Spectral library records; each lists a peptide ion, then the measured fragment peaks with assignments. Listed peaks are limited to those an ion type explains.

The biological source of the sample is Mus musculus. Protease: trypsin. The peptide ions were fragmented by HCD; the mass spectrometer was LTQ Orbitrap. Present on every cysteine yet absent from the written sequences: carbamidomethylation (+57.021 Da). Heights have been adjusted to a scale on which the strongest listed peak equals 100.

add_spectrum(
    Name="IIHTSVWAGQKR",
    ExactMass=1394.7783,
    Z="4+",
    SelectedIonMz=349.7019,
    mzs=[931.508,844.476,745.409,559.330,542.305,488.294,471.268,431.270,425.215,373.209,364.234,352.198,303.214,286.187,280.169,251.150,244.650,239.113,223.155,175.119,159.092,158.092,110.071],
    intensities=[6,8,38,78,11,65,10,8,9,6,6,7,12,9,7,46,7,12,12,52,100,7,58],
    annotation=["y8","y7","y6","y5","y5-NH3","y4","y4-NH3","y3","HTSV internal","y6++","b3","IHT internal","y2","y2-NH3","y5++","IH internal","y4++","HT internal","IH-CO internal","y1","imm. W","y1-NH3","imm. H"]
)
Estimated confidence: probable, 95%

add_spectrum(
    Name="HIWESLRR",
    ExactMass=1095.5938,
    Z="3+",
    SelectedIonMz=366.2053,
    mzs=[846.458,829.431,660.380,643.352,531.336,514.309,486.267,480.274,423.732,415.219,314.194,300.171,272.175,266.172,251.150,223.155,175.119,159.092,158.092,112.087,110.071],
    intensities=[4,8,7,16,5,14,5,19,28,6,4,5,8,13,9,39,50,27,5,7,100],
    annotation=["y6","y6-NH3","y5","y5-NH3","y4","y4-NH3","ESLR internal","y7++","y6++","y6-NH3++","y2-NH3","IW internal","IW-CO internal","y4++","b2","a2","y1","imm. W","y1-NH3","imm. R-NH3","imm. H"]
)
Estimated confidence: confident, 99%

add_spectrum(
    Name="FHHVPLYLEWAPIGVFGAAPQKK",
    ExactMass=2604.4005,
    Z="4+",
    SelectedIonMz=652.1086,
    mzs=[1213.711,1212.705,1003.576,1002.577,894.462,846.483,731.398,699.415,642.378,607.358,606.858,521.263,500.320,422.193,367.235,354.214,285.134,268.165,159.092,147.113,136.076,130.086,129.103,120.081,110.071],
    intensities=[21,20,22,21,15,34,12,21,16,41,33,29,26,23,9,9,8,14,41,20,100,9,21,34,15],
    annotation=["y12 13C","y12","y10 13C","y10","b7","y8","b6","y7","y13++","y12++ 13C","y12++","b4","y4","b3","PIGV internal","PQK internal","b2","PIG internal","imm. W","y1","imm. Y","y1-NH3","y1-H2O","imm. F","imm. H"]
)
Estimated confidence: confident, 99%

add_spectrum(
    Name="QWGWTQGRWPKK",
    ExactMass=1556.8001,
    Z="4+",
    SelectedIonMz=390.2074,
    mzs=[771.465,500.788,450.264,443.235,441.751,400.209,386.235,372.260,372.165,354.156,298.118,297.135,287.151,159.092,147.113,130.086,129.102],
    intensities=[27,31,11,12,21,10,15,10,11,17,13,23,10,100,53,49,98],
    annotation=["y6","y8++","y7++","TQGR internal","y7-NH3++","GRW internal","y6++","y3","b3","b3-H2O","b2-NH3","b2-H2O","a2","imm. W","y1","y1-NH3","y1-H2O"]
)
Estimated confidence: confident, 99%